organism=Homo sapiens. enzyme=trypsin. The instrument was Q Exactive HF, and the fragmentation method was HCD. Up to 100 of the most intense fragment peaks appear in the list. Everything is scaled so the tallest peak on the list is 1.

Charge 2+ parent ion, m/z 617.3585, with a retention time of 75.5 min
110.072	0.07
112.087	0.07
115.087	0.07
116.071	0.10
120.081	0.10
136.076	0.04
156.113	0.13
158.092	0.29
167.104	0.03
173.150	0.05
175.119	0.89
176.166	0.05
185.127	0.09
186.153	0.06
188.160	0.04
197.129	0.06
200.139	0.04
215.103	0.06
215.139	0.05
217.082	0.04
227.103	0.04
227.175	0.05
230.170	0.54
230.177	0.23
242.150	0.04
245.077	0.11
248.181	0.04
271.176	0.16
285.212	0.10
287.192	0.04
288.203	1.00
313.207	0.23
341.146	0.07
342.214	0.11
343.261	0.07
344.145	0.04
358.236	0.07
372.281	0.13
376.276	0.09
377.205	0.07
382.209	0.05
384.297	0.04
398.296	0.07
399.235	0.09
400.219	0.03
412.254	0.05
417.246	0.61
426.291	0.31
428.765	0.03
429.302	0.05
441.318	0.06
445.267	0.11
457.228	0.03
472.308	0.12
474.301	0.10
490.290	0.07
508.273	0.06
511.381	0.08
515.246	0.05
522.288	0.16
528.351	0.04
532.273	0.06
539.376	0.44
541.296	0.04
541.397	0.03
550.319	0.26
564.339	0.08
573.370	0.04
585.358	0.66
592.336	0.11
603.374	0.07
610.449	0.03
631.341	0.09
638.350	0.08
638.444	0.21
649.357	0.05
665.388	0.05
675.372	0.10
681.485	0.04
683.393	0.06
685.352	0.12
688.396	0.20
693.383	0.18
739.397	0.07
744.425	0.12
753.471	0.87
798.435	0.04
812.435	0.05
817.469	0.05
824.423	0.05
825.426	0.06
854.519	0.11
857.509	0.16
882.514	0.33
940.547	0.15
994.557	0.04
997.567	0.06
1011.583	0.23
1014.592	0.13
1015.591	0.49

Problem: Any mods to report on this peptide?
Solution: Yes, the following: a TMT 6/10/11-plex tag on the N-terminus and oxidation on M1.

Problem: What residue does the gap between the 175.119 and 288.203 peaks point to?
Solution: Here the gap is 113.084, a match for leucine or isoleucine (L/I) with its residue mass of 113.084.

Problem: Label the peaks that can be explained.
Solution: y1 +R = 175.119; y2 +L = 288.203; y3 +E = 417.246; y4 +D = 532.273; y5 +V = 631.341; y6 +L = 744.425; y7 +L = 857.509; b1 +[TMT6plex]-M[Oxidation] = 377.205; b2 +L = 490.290; b3 +L = 603.374; b5 +VD = 817.469; y1-NH3 = 158.092; y2-NH3 = 271.176; y3-H2O = 399.235; y3-NH3 = 400.219; y4-NH3 = 515.246; b2-CH4SO = 426.291; b3-CH4SO = 539.376; b3-H2O = 585.358; b4-CH4SO = 638.444; b5-CH4SO = 753.471; b6-CH4SO = 882.514; int(VDE) = 344.145; int(LVDE) = 457.228; immonium R-NH3 = 112.087; tag ion = 230.170

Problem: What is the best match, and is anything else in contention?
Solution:
#1 [TMT6plex]-M[Oxidation]LLVDELR, 99%

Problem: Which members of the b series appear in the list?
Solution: b1, b2, b3 and b5.

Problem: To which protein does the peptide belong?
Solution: ADP-ribosylation factor 4 (ARF4, P18085), residues 110 to 117.

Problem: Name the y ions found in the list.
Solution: y1, y2, y3, y4, y5, y6 and y7.